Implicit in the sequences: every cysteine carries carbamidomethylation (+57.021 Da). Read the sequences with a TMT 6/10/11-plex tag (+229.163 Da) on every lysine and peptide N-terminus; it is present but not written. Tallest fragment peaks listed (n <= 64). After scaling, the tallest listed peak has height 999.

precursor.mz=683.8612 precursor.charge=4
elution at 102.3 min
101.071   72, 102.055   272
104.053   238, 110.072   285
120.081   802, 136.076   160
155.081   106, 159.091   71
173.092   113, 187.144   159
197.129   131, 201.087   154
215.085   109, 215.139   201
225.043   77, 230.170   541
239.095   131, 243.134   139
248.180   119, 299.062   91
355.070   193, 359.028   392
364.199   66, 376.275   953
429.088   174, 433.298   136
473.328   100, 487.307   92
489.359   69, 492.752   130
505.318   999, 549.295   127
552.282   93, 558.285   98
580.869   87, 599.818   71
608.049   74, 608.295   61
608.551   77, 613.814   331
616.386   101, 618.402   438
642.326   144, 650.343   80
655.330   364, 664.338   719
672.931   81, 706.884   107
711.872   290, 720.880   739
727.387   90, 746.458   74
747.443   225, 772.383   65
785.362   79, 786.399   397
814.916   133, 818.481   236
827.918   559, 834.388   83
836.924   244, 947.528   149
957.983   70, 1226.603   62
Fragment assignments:
376.275 y(1)
505.318 y(2)
618.402 y(3)
747.443 y(4)
818.481 y(5)
947.528 y(6)
727.387 b(4)
364.199 b(4)++
492.752 b(6)++
549.295 b(7)++
613.814 b(8)++
664.338 b(9)++
720.880 b(10)++
786.399 b(11)++
836.924 b(12)++
957.983 b(14)++
487.307 y(2)-H2O
655.330 b(9)-H2O++
711.872 b(10)-H2O++
827.918 b(12)-H2O++
173.092 internal EA-CO
187.144 internal TL-CO
197.129 internal TL-H2O
201.087 internal EA
215.139 internal TL
243.134 internal EL
101.071 imm. Q
102.055 imm. E
104.053 imm. M
230.170 cleaved tag
Candidate peptides:
#1 RPEDQELETLMTIEAELEK [90%]
Modified residues: only the fixed ones
Chemical formula: C112[13C]8H200N26[15N]2O41S
Theoretical neutral mass: 2731.4356 Da
Mass error: -7.3 ppm
Cleavages seen: 14 of 18

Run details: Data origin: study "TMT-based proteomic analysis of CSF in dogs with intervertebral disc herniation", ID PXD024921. The sample is from Canis lupus familiaris. Sample conditions: material: cerebrospinal fluid; multiplexed groups: intervertebral disc herniation and healthy control, with pooled internal standard. Enzyme used for proteolysis: trypsin. Instrument | Q Exactive Plus.